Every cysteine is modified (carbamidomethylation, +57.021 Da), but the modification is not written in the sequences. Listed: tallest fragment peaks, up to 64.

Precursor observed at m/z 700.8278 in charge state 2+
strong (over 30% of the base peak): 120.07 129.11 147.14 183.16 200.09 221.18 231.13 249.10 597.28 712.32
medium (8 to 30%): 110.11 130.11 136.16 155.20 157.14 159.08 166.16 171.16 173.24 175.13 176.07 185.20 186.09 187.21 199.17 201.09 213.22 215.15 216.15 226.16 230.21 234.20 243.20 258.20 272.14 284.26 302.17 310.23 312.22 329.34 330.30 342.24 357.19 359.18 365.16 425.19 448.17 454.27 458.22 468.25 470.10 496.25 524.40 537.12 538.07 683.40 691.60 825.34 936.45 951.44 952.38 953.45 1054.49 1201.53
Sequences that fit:
- AQFTQLDTMMSK: 99%
Precursor error: -4.7 ppm
Intensity explained: 42%
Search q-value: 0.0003
Neutral mass: 1399.641 Da
Order not shown by the fragments: A1-Q2
Peak identities:
200.09	b2+
120.07	imm(F)
183.16	b2-NH3+
129.11	y1-H2O+
147.14	y1+
597.28	y5+
712.32	y6+
365.16	y3+
1054.49	y9+
1201.53	y10+
825.34	y7+
234.20	y2+
496.25	y4+
953.45	y8+
936.45	y8-NH3+
216.15	y2-H2O+
448.17	b4+

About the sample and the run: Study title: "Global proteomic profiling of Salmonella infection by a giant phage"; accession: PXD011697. Source organism: Salmonella phage SPN3US. Conditions of this sample: material: cells; medium: M9CA medium with glucose. Protease used: trypsin. Acquired on Orbitrap Fusion Lumos. Fragment m/z values are accurate only to about 0.5.